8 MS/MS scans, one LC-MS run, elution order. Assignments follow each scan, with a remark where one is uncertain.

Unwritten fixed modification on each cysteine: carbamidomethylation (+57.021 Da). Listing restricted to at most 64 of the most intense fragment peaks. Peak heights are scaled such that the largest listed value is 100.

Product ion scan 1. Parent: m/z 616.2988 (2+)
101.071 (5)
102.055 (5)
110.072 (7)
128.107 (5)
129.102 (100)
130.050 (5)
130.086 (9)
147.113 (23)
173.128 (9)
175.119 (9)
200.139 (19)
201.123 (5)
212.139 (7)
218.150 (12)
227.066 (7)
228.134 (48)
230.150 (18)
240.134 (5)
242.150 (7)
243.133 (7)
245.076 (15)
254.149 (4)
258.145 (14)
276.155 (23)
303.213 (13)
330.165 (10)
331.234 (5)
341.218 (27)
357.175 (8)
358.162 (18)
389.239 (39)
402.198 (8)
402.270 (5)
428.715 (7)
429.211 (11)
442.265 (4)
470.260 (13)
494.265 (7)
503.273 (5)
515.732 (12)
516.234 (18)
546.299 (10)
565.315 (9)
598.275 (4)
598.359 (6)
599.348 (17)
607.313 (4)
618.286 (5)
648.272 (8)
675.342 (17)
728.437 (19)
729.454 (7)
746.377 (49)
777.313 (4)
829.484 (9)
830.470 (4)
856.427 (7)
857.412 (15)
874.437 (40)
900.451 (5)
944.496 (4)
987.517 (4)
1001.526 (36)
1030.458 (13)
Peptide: [+27.9949]-SEIQAEQDRK
Estimated probability: 0.60
Alternative assignments: S[+27.9949]EIQAEQDRK 0.25
Too few site-determining ions to place the modification firmly.
Matched peaks under the best match: 101.071 -> imm. Q, 102.055 -> imm. E, 129.102 -> y1-H2O, 130.086 -> y1-NH3, 147.113 -> y1, 227.066 -> b2-H2O, 245.076 -> b2, 303.213 -> y2, 330.165 -> a3, 358.162 -> b3, 428.715 -> y7-H2O^2, 429.211 -> y7-NH3^2, 494.265 -> y8^2, 546.299 -> y4, 675.342 -> y5, 746.377 -> y6, 856.427 -> y7-H2O, 857.412 -> y7-NH3, 874.437 -> y7, 987.517 -> y8

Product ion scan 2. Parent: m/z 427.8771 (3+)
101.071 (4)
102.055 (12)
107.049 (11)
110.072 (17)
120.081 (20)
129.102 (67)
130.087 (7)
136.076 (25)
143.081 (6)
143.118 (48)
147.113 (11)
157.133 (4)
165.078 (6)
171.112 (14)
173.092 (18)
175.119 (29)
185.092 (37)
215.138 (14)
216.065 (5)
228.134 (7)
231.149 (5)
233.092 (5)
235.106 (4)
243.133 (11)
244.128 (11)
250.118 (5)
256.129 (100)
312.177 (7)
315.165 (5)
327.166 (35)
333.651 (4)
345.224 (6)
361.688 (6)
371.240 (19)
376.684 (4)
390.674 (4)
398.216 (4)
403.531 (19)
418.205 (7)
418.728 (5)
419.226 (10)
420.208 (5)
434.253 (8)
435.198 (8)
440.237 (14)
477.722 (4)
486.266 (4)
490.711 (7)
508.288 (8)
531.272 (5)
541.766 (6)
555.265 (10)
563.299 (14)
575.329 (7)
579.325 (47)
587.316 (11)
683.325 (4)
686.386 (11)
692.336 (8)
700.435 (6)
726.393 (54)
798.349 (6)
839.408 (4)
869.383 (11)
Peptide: GLLEAS[+27.9949]QDGAHR
Estimated probability: 0.90
Alternative assignments: none close
Calculated monoisotopic mass: 1280.6109 Da | Precursor error: -1.1 ppm
Matched peaks: 101.071 -> imm. Q, 102.055 -> imm. E, 110.072 -> imm. H, 143.118 -> a2, 171.112 -> b2, 175.119 -> y1, 312.177 -> y2, 333.651 -> y6-NH3^2, 390.674 -> y7-H2O^2, 435.198 -> y8^2, 440.237 -> y4, 490.711 -> y9-H2O^2, 555.265 -> y5, 683.325 -> y6, 798.349 -> y7, 869.383 -> y8

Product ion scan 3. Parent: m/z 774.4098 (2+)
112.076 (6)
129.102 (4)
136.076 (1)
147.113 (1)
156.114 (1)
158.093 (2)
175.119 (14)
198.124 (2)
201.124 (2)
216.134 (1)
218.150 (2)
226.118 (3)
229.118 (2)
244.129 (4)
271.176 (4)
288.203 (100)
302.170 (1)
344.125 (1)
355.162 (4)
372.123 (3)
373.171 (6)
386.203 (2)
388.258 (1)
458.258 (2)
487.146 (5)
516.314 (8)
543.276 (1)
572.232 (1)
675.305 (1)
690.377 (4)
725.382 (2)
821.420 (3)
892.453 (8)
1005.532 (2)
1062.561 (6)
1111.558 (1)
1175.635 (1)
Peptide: K[+27.9949]SEIGIAMGSGTAVAK
Estimated probability: 0.50
Alternative assignments: [+27.9949]-KSEIGIAMGSGTAVAK 0.25; KS[+27.9949]EIGIAMGSGTAVAK 0.15
Too few site-determining ions to place the modification firmly.
Matched peaks under the best match: 129.102 -> a1, 147.113 -> y1, 201.124 -> y2-NH3, 216.134 -> a2, 218.150 -> y2, 226.118 -> b2-H2O, 244.129 -> b2, 355.162 -> b3-H2O, 373.171 -> b3, 388.258 -> y4, 543.276 -> b5, 690.377 -> y8, 821.420 -> y9, 892.453 -> y10, 1005.532 -> y11, 1062.561 -> y12, 1175.635 -> y13

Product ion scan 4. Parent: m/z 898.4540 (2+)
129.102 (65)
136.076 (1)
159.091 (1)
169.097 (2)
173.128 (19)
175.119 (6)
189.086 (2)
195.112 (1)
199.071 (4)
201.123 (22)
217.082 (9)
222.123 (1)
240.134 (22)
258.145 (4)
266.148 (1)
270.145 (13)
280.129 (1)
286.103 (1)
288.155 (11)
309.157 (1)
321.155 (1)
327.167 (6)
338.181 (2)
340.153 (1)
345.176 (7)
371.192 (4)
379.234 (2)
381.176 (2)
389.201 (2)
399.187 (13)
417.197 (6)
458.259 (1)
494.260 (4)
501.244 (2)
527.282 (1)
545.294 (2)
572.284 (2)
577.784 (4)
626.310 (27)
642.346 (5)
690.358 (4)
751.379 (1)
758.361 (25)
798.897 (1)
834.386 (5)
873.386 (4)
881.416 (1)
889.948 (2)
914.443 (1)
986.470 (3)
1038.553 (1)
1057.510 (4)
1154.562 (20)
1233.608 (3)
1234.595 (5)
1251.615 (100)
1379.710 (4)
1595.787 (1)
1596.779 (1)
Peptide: SLSEKPPAIDWAYYR
Estimated probability: 0.99
Alternative assignments: none close
Calculated monoisotopic mass: 1794.8941 Da | Precursor error: -0.4 ppm
Matched peaks: 136.076 -> imm. Y, 159.091 -> imm. W, 169.097 -> PA internal, 173.128 -> a2, 175.119 -> y1, 189.086 -> SE-CO internal, 195.112 -> PP internal, 199.071 -> SE-H2O internal, 201.123 -> b2, 217.082 -> SE internal, 240.134 -> EK-H2O internal, 258.145 -> EK internal, 266.148 -> PPA internal, 270.145 -> b3-H2O, 288.155 -> b3, 321.155 -> y2-NH3, 327.167 -> SEK-H2O internal, 338.181 -> y2, 345.176 -> SEK internal, 379.234 -> PPAI internal, 389.201 -> a4, 399.187 -> b4-H2O, 417.197 -> b4, 458.259 -> LSEK internal, 494.260 -> PPAID internal, 501.244 -> y3, 527.282 -> b5-H2O, 545.294 -> b5, 572.284 -> y4, 577.784 -> y9^2, 626.310 -> y10^2, 642.346 -> b6, 690.358 -> y11^2, 758.361 -> y5, 873.386 -> y6, 889.948 -> p-NH3^2, 986.470 -> y7, 1038.553 -> b10, 1057.510 -> y8, 1154.562 -> y9, 1233.608 -> y10-H2O, 1234.595 -> y10-NH3, 1251.615 -> y10, 1379.710 -> y11, 1595.787 -> y13, 1596.779 -> y13 13C

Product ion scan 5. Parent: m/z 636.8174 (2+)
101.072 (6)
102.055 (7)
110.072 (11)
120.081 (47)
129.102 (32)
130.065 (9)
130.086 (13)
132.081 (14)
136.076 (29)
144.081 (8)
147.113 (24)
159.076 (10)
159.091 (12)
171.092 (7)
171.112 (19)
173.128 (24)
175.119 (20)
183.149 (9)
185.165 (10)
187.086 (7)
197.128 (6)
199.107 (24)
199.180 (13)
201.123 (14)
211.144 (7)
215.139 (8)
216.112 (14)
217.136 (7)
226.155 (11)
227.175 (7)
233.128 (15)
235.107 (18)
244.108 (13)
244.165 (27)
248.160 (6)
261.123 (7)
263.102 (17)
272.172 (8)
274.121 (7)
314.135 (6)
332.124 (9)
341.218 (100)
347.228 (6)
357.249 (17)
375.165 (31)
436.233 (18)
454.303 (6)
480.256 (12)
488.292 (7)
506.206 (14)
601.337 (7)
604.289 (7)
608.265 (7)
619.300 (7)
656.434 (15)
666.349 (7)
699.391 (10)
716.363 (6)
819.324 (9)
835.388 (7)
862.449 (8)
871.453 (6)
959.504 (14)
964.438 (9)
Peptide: [+27.9949]-GLDPYNMLPPK
Estimated probability: 0.80
Alternative assignments: other 0.20
Matched peaks: 129.102 -> y1-H2O, 130.086 -> y1-NH3, 136.076 -> imm. Y, 147.113 -> y1, 171.112 -> a2, 199.107 -> b2, 226.155 -> y2-H2O, 244.165 -> y2, 314.135 -> b3, 341.218 -> y3, 375.165 -> PYN internal, 454.303 -> y4, 480.256 -> y8^2, 506.206 -> PYNM internal, 699.391 -> y6, 819.324 -> b7, 862.449 -> y7, 959.504 -> y8

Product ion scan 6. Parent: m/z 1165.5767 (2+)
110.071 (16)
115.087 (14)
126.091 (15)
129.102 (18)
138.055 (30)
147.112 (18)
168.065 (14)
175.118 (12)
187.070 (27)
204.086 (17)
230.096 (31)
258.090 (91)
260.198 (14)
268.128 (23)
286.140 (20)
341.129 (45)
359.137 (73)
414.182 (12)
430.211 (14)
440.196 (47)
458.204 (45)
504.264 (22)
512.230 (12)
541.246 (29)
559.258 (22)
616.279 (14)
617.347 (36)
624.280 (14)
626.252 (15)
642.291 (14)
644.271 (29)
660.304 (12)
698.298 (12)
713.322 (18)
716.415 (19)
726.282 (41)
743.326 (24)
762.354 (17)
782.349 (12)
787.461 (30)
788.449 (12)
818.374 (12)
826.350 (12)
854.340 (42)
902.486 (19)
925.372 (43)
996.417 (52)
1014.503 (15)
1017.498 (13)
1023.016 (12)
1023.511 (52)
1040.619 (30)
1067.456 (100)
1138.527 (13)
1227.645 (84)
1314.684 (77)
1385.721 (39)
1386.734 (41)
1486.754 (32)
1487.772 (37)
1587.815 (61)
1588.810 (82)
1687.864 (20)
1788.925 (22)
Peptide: GEVPCTVTTASPLDDAVLS[+27.9949]ELK
Estimated probability: 0.90
Alternative assignments: none close
Calculated monoisotopic mass: 2329.1359 Da | Precursor error: +1.3 ppm
Matched peaks: 129.102 -> y1-H2O, 147.112 -> y1, 187.070 -> b2, 260.198 -> y2, 268.128 -> b3-H2O, 286.140 -> b3, 341.129 -> PCT-H2O internal, 359.137 -> PCT internal, 458.204 -> VPCT internal, 504.264 -> y4, 559.258 -> PCTVT internal, 616.279 -> a6, 617.347 -> y5, 626.252 -> b6-H2O, 644.271 -> b6, 660.304 -> PCTVTT internal, 716.415 -> y6, 743.326 -> b7, 787.461 -> y7, 902.486 -> y8, 1014.503 -> y19-NH3^2, 1017.498 -> y9, 1023.016 -> y19^2, 1227.645 -> y11, 1314.684 -> y12, 1385.721 -> y13, 1386.734 -> y13 13C, 1486.754 -> y14, 1587.815 -> y15, 1588.810 -> y15 13C

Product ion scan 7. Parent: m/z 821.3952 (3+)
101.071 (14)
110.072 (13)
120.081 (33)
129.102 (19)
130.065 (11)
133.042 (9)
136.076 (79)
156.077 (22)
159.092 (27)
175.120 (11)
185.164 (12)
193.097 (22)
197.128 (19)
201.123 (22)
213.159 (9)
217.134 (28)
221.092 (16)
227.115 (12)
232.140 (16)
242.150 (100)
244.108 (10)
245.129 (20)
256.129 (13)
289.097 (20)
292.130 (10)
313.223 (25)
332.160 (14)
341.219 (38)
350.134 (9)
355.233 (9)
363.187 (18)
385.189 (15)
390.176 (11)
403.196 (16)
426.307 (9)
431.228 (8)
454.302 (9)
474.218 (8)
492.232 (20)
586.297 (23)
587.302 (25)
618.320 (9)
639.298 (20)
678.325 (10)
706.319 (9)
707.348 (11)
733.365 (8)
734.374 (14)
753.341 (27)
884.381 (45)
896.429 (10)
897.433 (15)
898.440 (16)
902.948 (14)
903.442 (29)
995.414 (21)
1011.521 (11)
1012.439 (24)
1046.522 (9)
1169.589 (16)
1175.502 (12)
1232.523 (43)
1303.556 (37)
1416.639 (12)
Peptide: GALVLGYEGWLAGYQMNFETS[+27.9949]K
Estimated probability: 0.55
Alternative assignments: GALVLGYEGWLAGYQMNFET[+27.9949]SK 0.35
Too few site-determining ions to place the modification firmly.
Matched peaks under the best match: 101.071 -> a2, 120.081 -> imm. F, 129.102 -> y1-H2O, 136.076 -> imm. Y, 159.092 -> imm. W, 185.164 -> LV-CO internal, 193.097 -> GY-CO internal, 213.159 -> LV internal, 221.092 -> GY internal, 242.150 -> b3, 244.108 -> GW internal, 292.130 -> YQ internal, 313.223 -> a4, 341.219 -> b4, 350.134 -> GYE internal, 363.187 -> y3, 426.307 -> a5, 454.302 -> b5, 474.218 -> y4-H2O, 492.232 -> y4, 639.298 -> y5, 753.341 -> y6, 884.381 -> y7, 995.414 -> y8-NH3, 1012.439 -> y8, 1046.522 -> b10, 1175.502 -> y9, 1232.523 -> y10, 1303.556 -> y11, 1416.639 -> y12

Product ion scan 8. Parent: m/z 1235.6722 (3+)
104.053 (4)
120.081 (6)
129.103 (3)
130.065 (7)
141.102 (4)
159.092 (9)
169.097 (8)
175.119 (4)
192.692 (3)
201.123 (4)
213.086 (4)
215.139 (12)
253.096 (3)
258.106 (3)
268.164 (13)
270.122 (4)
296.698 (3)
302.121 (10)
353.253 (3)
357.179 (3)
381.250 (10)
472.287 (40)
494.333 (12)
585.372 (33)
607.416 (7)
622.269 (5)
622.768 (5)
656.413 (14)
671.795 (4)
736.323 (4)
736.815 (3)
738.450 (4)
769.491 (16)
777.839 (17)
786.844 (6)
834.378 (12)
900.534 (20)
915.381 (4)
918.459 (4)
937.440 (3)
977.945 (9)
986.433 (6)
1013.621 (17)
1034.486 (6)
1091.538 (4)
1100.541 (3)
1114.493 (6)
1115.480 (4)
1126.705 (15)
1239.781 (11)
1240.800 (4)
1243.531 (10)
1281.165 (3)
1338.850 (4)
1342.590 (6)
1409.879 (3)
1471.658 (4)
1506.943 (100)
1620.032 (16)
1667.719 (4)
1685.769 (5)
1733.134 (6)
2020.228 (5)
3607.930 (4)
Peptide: LTHTS[+27.9949]TMDAQEVETIWTILPAVILIMIALPSLR
Estimated probability: 0.40
Alternative assignments: LTHT[+27.9949]STMDAQEVETIWTILPAVILIMIALPSLR 0.20; LTHTST[+27.9949]MDAQEVETIWTILPAVILIMIALPSLR 0.20; other 0.20
Too few site-determining ions to place the modification firmly.
Matched peaks under the best match: 104.053 -> imm. M, 141.102 -> PA-CO internal, 159.092 -> imm. W, 169.097 -> PA internal, 175.119 -> y1, 201.123 -> SL internal, 215.139 -> b2, 268.164 -> PAV internal, 357.179 -> QEV internal, 381.250 -> LPAV internal, 472.287 -> y4, 494.333 -> PAVIL internal, 585.372 -> y5, 607.416 -> PAVILI internal, 622.269 -> b11^2, 622.768 -> b11^2 13C, 656.413 -> y6, 671.795 -> b12^2, 736.323 -> b13^2, 769.491 -> y7, 777.839 -> b14-H2O^2, 786.844 -> b14^2, 834.378 -> b15-H2O^2, 900.534 -> y8, 915.381 -> b8, 977.945 -> b17-H2O^2, 986.433 -> b9, 1013.621 -> y9, 1034.486 -> b18-H2O^2, 1091.538 -> b19-NH3^2, 1114.493 -> b10, 1126.705 -> y10, 1239.781 -> y11, 1243.531 -> b11, 1281.165 -> b23-H2O^2, 1338.850 -> y12, 1342.590 -> b12, 1409.879 -> y13, 1471.658 -> b13, 1506.943 -> y14, 1620.032 -> y15, 1685.769 -> b15, 1733.134 -> y16, 2020.228 -> y18

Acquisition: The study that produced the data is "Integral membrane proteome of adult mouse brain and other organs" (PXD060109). Biological source: Mus musculus. Sample conditions: genotype: wild type; material: heart; extract: integral membrane fraction (carbonate-extracted); time: adult. Peptides were produced with trypsin as the protease.